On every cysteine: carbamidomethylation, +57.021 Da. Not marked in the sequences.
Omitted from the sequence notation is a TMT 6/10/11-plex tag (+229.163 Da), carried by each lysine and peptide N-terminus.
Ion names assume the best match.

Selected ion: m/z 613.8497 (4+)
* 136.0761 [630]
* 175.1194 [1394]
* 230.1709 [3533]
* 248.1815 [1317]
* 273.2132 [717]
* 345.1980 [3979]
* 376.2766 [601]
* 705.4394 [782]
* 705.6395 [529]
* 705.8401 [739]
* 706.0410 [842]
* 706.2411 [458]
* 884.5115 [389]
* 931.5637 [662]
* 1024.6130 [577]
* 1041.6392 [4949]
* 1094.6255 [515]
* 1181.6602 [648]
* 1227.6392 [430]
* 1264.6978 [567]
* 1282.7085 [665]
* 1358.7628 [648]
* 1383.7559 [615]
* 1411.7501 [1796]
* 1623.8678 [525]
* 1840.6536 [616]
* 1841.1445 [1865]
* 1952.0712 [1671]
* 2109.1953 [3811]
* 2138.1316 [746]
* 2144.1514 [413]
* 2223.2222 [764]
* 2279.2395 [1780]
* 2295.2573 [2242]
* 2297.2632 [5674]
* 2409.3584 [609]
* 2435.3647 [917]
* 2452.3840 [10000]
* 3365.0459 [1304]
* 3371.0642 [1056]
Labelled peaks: 175.12 = y1 +R; 1041.64 = y7; 1358.76 = y10 +STE; 345.20 = b1 +N(deam); 931.56 = b4 +KQT; 1094.63 = b5 +Y; 1181.66 = b6 +S; 1282.71 = b7 +T; 1411.75 = b8 +E; 1024.61 = y7-NH3; 1264.70 = b7-H2O; 1383.76 = a8; 2452.38 = p; 136.08 = immonium Y; 230.17 = intact tag
Putative peptide: N(deam)KQTYSTEPNNLKAR
Match confidence: 0.98
PTMs: deamidation on N1
Calculated mass: 2451.3690 Da
Error: +0.3 ppm
Intensity explained: 50%
Measured neutral mass: 2451.370 Da
Order not shown by the fragments: K2-T4, P9-A14

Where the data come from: The sample material stems from Homo sapiens. Sample details: strain: iPSC line with NKX2-1 GFP and SFTPC tdTomato reporters; material: iPSC-derived alveolar epithelial type 2 cells; genotype: doxycycline-inducible KRAS G12D in AAVS1; extract: whole proteome; tmt mix: doxycycline vs vehicle. The digesting enzyme was trypsin. Acquisition instrument: Q Exactive HF-X. Fragment m/z values are singly charged equivalents where a charge could be assigned, and as recorded otherwise.